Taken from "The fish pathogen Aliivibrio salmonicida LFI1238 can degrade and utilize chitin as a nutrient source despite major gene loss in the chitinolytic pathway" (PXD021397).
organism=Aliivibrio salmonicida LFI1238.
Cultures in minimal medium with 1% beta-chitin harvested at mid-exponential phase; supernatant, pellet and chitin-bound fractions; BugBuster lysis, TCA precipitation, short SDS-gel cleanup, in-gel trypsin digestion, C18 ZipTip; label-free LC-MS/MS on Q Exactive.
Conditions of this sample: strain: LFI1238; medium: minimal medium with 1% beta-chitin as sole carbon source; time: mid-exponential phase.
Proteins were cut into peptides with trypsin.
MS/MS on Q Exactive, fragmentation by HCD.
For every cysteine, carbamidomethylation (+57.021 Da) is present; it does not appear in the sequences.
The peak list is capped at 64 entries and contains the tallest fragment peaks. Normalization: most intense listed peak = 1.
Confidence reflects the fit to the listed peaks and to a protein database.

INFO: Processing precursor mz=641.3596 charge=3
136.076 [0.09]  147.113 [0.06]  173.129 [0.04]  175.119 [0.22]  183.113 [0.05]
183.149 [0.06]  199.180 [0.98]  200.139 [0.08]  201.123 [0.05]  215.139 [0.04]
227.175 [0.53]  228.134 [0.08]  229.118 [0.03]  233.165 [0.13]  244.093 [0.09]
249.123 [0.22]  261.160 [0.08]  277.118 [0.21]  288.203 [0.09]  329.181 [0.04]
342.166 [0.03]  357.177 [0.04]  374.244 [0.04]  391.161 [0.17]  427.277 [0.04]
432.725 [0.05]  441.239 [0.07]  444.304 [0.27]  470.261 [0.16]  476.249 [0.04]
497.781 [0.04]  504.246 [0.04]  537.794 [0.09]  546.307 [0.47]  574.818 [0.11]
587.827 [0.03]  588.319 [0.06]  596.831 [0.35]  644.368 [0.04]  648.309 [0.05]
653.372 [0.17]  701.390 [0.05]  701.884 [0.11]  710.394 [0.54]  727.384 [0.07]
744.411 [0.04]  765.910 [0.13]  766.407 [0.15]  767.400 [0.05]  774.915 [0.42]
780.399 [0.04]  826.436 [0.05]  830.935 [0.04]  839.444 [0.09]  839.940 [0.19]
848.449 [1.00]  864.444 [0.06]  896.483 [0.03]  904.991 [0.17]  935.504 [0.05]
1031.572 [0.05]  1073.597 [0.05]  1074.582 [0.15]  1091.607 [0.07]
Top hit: ILFENLTPLHANDRLR [high]
Elemental formula: C86H140N26O24 | Precursor mass error: +1.9 ppm | Share of listed intensity explained: 89% | Backbone bonds with an ion: 13 of 15 | Stretches of unproven order: A11-D13
Fragment ions: y1 = 175.119; a2 = 199.180; int(NL-CO) = 200.139; int(LT) = 215.139; b2 = 227.175; int(NL) = 228.134; int(LF-CO) = 233.165; int(EN) = 244.093; int(FE-CO) = 249.123; int(LF) = 261.160; int(FE) = 277.118; y2 = 288.203; int(NLT) = 329.181; int(ENL) = 357.177; b3 = 374.244; int(FEN) = 391.161; y3-NH3 = 427.277; y7-NH3++ = 432.725; y7++ = 441.239; y3 = 444.304; y8++ = 497.781; int(LFEN) = 504.246; y9-NH3++ = 537.794; y9++ = 546.307; y10-H2O++ = 587.827; y10-NH3++ = 588.319; y10++ = 596.831; y11-H2O++ = 644.368; int(PLHAND) = 648.309; y11++ = 653.372; y12-H2O++ = 701.390; y12-NH3++ = 701.884; y12++ = 710.394; y6-NH3 = 727.384; y6 = 744.411; y13-H2O++ = 765.910; y13-NH3++ = 766.407; y13++ = 774.915; y14-H2O++ = 839.444; y14-NH3++ = 839.940; y14++ = 848.449; y7-NH3 = 864.444; y15-NH3++ = 896.483; y15++ = 904.991; y9-H2O = 1073.597; y9-NH3 = 1074.582; y9 = 1091.607